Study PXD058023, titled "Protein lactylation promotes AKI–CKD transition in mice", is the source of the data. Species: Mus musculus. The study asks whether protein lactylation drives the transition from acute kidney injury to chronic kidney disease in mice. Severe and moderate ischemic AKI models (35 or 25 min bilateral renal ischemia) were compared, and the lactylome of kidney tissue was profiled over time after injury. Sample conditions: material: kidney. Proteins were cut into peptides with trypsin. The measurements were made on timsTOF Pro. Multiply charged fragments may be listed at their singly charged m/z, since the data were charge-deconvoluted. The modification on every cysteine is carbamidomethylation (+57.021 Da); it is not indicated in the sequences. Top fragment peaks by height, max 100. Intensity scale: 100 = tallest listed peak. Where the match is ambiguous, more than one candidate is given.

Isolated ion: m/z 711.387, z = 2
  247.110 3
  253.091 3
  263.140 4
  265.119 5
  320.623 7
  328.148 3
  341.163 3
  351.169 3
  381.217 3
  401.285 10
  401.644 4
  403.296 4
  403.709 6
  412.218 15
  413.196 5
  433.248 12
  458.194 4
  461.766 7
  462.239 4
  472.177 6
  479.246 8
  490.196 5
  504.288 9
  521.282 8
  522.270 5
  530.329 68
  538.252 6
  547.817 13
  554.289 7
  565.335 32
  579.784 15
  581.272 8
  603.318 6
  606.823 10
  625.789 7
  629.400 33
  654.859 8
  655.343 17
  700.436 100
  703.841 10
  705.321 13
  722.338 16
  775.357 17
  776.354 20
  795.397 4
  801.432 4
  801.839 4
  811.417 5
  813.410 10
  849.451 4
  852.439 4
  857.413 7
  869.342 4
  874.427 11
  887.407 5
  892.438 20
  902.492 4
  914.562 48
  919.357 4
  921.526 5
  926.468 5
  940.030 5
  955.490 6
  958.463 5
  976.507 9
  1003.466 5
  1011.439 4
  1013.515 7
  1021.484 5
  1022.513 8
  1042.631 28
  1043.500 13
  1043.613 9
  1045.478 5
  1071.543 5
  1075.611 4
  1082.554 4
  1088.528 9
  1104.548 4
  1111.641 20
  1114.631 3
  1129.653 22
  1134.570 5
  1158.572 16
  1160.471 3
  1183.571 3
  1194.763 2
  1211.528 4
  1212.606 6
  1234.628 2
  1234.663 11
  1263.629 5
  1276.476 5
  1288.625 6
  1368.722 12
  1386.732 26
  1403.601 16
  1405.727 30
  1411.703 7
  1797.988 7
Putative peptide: EYSQK[hydroxyisobutyryl]AVEILR, probability 0.90
Modified residues: hydroxyisobutyrylation on K5
Formula: C63H104N16O21
Calculated mass: 1420.7562 Da
Explained intensity: 46%
Source protein: E3 ubiquitin-protein ligase UBR4 (Ubr4, A2AN08)
Protein positions: 3485-3495
Order taken from the database: E1-Y2, L10-R11
Labelled peaks: y3 401.285, y4 530.329, y5 629.400, y6 700.436, y7 914.562, y8 1042.631, y9 1129.653, y9^2+ 565.335, b5 722.338, b7 892.438, b8 1021.484, b9 1134.570, y9-H2O 1111.641, b4-H2O 490.196, b5-NH3 705.321, b6-H2O 775.357, b6-NH3 776.354, b7-H2O 874.427, b8-H2O 1003.466, a2 265.119